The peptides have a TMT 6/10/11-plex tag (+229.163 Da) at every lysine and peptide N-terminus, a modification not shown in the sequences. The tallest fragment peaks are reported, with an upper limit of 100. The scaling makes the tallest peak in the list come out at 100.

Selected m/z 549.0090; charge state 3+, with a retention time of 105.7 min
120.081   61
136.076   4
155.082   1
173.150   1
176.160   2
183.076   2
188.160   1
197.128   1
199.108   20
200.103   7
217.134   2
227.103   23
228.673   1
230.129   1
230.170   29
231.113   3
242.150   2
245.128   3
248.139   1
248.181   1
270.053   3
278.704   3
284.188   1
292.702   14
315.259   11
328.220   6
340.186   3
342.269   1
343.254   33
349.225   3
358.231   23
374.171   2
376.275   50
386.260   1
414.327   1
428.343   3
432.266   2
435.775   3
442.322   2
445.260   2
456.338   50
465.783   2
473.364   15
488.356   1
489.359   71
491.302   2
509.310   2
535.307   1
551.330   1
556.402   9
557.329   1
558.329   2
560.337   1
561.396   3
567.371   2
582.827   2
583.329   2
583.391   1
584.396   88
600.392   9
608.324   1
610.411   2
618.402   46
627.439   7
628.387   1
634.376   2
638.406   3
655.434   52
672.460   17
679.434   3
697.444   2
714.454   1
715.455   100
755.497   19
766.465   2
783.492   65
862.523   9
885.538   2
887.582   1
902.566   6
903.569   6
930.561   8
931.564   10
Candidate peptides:
1. LLQAQFPELK - 99%
PTMs: only the fixed ones
Elemental formula: C72[13C]8H131N15[15N]2O19
Theoretical neutral mass: 1644.0016 Da
Precursor mass error: +2.2 ppm
Matched intensity: 86%
Cleavages seen: 9 of 9
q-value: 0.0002
Organism: Drosophila melanogaster
Neutral mass: 1644.005 Da
Residues whose order the peaks leave open: none
Interpreted peaks: {"immonium F": 120.081, "int(PE-CO)": 199.108, "int(QA)": 200.103, "int(FP-CO)": 217.134, "int(PE)": 227.103, "cleaved tag": 230.170, "int(LQ)": 242.150, "int(FP)": 245.128, "a1+": 315.259, "int(PEL)": 340.186, "b1+": 343.254, "y4-H2O++": 349.225, "y4++": 358.231, "int(FPE)": 374.171, "y1+": 376.275, "a2+": 428.343, "b2+": 456.338, "y2+": 489.359, "a3+": 556.402, "b3-NH3+": 567.371, "b3+": 584.396, "y3-H2O+": 600.392, "y3+": 618.402, "a4+": 627.439, "b4-NH3+": 638.406, "b4+": 655.434, "y4-H2O+": 697.444, "y4+": 715.455, "a5+": 755.497, "b5-NH3+": 766.465, "b5+": 783.492, "y5+": 862.523, "a6+": 902.566, "a6+ iso1": 903.569, "b6+": 930.561}

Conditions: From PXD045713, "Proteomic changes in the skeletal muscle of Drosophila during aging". The analysed material came from Drosophila melanogaster. Sample details: run type: fraction series; strain: w1118; material: thorax (skeletal muscle), male; mixed conditions: age 1 week and 8 weeks; fraction: 9. Digest: trypsin. Acquisition details: instrument Orbitrap Fusion, fragmentation HCD.